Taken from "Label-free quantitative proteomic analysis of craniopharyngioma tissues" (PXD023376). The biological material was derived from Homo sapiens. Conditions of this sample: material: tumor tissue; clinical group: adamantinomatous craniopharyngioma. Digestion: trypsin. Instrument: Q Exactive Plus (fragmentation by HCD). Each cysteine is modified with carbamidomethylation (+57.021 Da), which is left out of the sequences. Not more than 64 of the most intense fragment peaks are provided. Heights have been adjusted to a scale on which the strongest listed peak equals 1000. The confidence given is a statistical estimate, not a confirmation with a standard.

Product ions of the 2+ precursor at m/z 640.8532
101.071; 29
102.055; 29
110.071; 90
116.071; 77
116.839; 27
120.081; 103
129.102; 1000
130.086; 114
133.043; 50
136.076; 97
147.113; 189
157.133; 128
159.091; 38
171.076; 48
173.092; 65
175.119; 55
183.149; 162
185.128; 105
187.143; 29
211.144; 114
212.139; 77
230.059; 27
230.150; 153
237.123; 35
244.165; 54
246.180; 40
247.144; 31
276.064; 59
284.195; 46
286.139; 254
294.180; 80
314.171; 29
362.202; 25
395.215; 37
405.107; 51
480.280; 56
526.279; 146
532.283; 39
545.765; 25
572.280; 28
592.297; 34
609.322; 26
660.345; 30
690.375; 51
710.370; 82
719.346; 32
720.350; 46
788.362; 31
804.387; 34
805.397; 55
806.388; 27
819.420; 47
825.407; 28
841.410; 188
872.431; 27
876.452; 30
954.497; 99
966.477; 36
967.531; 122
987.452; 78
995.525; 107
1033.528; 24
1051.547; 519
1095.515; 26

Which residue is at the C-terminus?
Residue: lysine (K).

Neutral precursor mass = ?
1279.692 Da, which is the difference m/z − 1.00728 multiplied by 2.

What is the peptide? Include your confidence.
TKPLMTEFSVK
Chance of being right: 90%
Other possibilities: -

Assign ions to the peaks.
immonium E	102.055
immonium F	120.081
y1-H2O	129.102
y1-NH3	130.086
y1	147.113
b2-H2O	212.139
b2	230.150
y2	246.180
y4	480.280
y9²⁺	526.279
y5-NH3	592.297
y5	609.322
y6	710.370
internal-PLMTEF	719.346
y7	841.410
y8	954.497
y9-H2O	1033.528
y9	1051.547

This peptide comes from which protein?
Inter-alpha-trypsin inhibitor heavy chain H5 (ITIH5, Q86UX2), residues 47 to 57.

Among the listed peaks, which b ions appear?
b2.

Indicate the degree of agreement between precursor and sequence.
Taking 640.8496 as the calculated m/z, the error equals +5.6 ppm.

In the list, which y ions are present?
y1, y2, y4, y5, y6, y7, y8 and y9.